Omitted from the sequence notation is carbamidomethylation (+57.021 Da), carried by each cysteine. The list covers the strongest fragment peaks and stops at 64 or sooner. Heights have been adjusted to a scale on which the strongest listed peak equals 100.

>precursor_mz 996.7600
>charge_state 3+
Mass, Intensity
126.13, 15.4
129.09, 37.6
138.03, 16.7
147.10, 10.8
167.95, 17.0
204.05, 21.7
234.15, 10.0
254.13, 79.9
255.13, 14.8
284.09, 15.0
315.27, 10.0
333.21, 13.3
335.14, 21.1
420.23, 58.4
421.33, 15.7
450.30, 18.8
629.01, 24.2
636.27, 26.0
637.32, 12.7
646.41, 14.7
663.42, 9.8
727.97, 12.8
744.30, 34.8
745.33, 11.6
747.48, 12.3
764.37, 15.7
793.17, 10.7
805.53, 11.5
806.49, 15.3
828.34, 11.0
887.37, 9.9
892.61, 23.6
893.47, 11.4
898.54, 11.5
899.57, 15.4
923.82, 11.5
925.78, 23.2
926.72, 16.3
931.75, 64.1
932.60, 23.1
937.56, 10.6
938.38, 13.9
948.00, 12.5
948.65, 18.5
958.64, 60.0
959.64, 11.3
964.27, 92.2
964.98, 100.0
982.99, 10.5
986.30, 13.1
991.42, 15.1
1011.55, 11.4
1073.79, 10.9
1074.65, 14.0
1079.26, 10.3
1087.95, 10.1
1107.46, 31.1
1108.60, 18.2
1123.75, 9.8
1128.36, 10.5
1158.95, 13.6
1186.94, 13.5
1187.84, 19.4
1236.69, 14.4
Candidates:
1) RPPS(+79.97)PEPSTKVS(+79.97)EEAESQQQWDTSK	moderate, 65%
2) RPPS(+79.97)PEPS(+79.97)TKVSEEAESQQQWDTSK	very low, 20%
3) RPPS(+79.97)PEPST(+79.97)KVSEEAESQQQWDTSK	very low, 10%
Too few site-determining ions to place the modification firmly.
From protein: Spectrin beta chain, non-erythrocytic 1 (SPTBN1, Q01082)
Organism: Homo sapiens
Peak annotations (top candidate): 129.09 a1 or y1-H2O, 147.10 y1, 234.15 y2, 254.13 b2, 333.21 b3-H2O, 335.14 y3, 420.23 b4-H3PO4, 450.30 y4, 629.01 b11(2+), 636.27 y5, 637.32 y5+i, 646.41 b6-H3PO4, 663.42 b12-H3PO4(2+), 727.97 b13-H3PO4(2+), 744.30 b6, 745.33 b6+i, 764.37 y6, 892.61 b16-H3PO4(2+), 931.75 y16-H3PO4(2+), 964.27 parent-H3PO4(3+), 1074.65 y18(2+), 1107.46 y9, 1108.60 y9+i, 1187.84 y20(2+)

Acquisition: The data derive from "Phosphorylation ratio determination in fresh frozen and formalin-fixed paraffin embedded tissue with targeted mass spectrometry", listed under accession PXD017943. Material from Homo sapiens was analysed. The sample: material: fresh frozen brain tissue; clinical group: normal brain. Instrument | Orbitrap Fusion Lumos. Fragment tolerance: 0.5 m/z.